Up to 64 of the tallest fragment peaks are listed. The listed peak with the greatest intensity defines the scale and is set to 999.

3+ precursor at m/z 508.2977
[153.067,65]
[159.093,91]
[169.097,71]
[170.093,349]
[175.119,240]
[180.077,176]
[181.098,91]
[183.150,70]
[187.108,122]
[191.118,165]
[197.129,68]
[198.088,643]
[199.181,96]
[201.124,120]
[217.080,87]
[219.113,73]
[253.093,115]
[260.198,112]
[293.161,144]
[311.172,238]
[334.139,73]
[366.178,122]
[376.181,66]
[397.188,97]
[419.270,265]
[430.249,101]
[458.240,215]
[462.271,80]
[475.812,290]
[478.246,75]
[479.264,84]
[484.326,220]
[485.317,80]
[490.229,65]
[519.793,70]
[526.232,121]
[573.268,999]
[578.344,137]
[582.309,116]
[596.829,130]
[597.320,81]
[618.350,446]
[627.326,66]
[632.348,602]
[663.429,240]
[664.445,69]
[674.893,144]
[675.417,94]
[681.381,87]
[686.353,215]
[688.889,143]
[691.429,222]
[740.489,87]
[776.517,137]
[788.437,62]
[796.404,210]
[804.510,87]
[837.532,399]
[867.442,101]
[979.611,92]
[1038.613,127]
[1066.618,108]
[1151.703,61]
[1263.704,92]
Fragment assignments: 260.198: y(2), 837.532: y(8), 419.270: y(8)^2, 475.812: y(9)^2, 198.088: b(2), 311.172: b(3), 458.240: b(4), 573.268: b(5), 686.353: b(6), 519.793: b(9)^2, 596.829: b(11)^2, 632.348: b(12)^2, 688.889: b(13)^2, 180.077: b(2)-H2O, 293.161: b(3)-H2O, 170.093: a(2), 430.249: a(4), 197.129: internal PV, 578.344: internal PVRPGA
Best hit: QS(-18.01)LFDLPVRPGAIK
Confidence: 80%
Other candidates: QSLFD(-18.01)LPVRPGAIK (10%); anything else (10%)
The site of the modification is ambiguous.
Observed mass: 1521.871 Da

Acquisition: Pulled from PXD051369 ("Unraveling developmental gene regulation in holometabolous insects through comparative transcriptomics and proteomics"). Species sampled: Bombyx mori. Recorded for this sample: material: whole animal; time: pupa, day 3 post-pupation; stage: pupa. Digestion protease: trypsin. Instrument: Orbitrap Exploris 480, HCD.